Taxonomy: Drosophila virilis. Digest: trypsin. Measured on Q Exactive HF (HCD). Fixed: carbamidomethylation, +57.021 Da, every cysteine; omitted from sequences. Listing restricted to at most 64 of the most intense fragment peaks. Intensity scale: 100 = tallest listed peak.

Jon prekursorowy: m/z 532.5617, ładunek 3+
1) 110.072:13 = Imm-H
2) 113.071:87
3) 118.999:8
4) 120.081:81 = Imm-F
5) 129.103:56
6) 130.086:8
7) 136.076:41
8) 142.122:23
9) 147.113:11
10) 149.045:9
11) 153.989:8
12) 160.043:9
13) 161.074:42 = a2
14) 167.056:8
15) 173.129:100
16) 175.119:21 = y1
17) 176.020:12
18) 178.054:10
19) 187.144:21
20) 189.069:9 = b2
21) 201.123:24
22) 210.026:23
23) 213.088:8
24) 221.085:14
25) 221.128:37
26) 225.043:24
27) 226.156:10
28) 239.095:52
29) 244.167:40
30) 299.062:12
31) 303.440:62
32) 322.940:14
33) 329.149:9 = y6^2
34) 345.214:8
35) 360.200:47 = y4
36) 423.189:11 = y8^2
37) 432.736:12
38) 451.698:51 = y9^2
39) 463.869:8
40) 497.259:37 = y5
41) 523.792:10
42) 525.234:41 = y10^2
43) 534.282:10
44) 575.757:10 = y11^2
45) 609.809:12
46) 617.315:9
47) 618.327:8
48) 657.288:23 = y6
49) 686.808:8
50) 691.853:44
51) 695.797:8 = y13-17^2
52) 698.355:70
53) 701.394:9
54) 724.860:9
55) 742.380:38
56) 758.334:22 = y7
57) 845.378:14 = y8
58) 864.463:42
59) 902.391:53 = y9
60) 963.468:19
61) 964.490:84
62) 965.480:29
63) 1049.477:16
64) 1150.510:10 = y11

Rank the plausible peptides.
GMQETFGSTCHGAGR
Match confidence: confident, 99%

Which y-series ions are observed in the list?
y1, y4, y5, y6, y7, y8, y9, y10 and y11.

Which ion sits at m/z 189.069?
That peak, m/z 189.069, is b2: the first 2 residues (GM), charge 1+.

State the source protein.
RNA-splicing ligase RtcB homolog (Dvir\GJ18257, B4M963), residues 419 to 433.